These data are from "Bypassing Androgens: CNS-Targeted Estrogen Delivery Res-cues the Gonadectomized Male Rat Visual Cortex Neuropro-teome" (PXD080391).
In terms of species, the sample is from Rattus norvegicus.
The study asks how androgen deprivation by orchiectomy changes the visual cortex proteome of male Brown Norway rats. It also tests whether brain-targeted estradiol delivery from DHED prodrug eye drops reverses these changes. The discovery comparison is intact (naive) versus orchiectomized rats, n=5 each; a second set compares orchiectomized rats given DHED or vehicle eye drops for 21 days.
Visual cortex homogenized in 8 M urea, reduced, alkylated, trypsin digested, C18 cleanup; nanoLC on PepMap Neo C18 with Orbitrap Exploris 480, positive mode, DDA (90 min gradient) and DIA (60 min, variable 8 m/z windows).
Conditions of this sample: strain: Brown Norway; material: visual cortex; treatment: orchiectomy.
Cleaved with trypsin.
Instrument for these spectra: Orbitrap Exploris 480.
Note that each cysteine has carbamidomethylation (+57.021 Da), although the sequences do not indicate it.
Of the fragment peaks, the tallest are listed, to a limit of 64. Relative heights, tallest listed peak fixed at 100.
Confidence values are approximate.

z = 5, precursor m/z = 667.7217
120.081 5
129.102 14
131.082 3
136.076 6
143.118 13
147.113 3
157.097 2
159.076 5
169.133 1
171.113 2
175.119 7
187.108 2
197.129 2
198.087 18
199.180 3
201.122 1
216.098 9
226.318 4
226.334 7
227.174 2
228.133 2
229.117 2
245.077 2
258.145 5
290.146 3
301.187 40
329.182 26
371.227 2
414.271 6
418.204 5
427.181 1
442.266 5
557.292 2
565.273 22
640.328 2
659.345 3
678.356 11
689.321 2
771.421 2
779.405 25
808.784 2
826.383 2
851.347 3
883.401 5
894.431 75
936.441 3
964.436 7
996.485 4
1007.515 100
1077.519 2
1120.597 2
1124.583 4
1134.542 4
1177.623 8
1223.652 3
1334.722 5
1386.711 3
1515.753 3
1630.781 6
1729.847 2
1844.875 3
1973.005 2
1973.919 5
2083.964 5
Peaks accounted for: y1 +R (175.119), y5 (689.321), y6 +H (826.383), y7 +G (883.401), y8 +L (996.485), y9 +K (1124.583), y10 +V (1223.652), y11 +Y (1386.711), y12 +E (1515.753), y13 +D (1630.781), y14 +V (1729.847), y15 +D (1844.875), y16 +E (1973.919), b7 (851.347), b8 +L (964.436), b9 +L (1077.519), b10 +G (1134.542), y17-H2O (2083.964), a2 (159.076), a8 (936.441), imm Y (136.076)
First choice: ADYDRETLLGVQEDVDEYVKLGHEEQQR 0.90
Mods: none
Mass error: -0.8 ppm
Backbone bonds with an ion: 17 of 27
Source protein: Reticulocalbin-2 (Rcn2, Q62703)
Location: 40-67
Order not shown by the fragments: A1-T7, V11-Q12, E24-Q27
Probable second peptide in the scan: ASGIIDTLFQDR, 2+, precursor 668.35. Ions: b3 (216.098), y2 (290.146), b4 (329.182), y3 (418.204), b5 (442.266), b6 (557.292), y4 (565.273), y5 (678.356), b8 (771.421), y6 (779.405), y7 (894.431), y8 (1007.515), y9 (1120.597), y10 (1177.623)